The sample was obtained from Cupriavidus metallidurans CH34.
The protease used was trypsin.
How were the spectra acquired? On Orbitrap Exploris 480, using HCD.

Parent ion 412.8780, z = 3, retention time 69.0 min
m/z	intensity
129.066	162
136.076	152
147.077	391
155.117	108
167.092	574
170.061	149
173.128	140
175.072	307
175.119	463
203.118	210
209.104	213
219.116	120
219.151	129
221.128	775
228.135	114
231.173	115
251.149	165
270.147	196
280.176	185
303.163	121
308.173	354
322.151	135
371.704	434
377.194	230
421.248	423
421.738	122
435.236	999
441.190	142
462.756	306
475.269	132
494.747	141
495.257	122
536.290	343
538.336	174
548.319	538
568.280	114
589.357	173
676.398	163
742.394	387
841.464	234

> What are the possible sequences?
  TFM[Oxidation]VH[Carbamidomethyl]IPYR [fairly high]

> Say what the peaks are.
{"immonium Y": 136.076, "y1+": 175.119, "a2+": 221.128, "internal H[Carbamidomethyl]I-CO": 280.176, "internal H[Carbamidomethyl]I": 308.173, "y5++": 371.704, "y3+": 435.236, "internal M[Oxidation]VH[Carbamidomethyl]": 441.190, "y7-CH4SO++": 462.756, "y7++": 494.747, "y8-CH4SO++": 536.290, "y4+": 548.319, "y8++": 568.280, "y5+": 742.394, "y6+": 841.464}

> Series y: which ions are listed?
y1, y3, y4, y5, y6, y7 and y8.

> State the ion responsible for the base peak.
Peak at m/z 435.236, assigned y3+: the last 3 residues (PYR), charge 1+.

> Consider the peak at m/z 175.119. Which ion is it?
Identity of m/z 175.119: y1+ - the last residue (R), charge 1+.

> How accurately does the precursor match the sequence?
By calculation the m/z is 412.8780, which means an error of 0.0 ppm.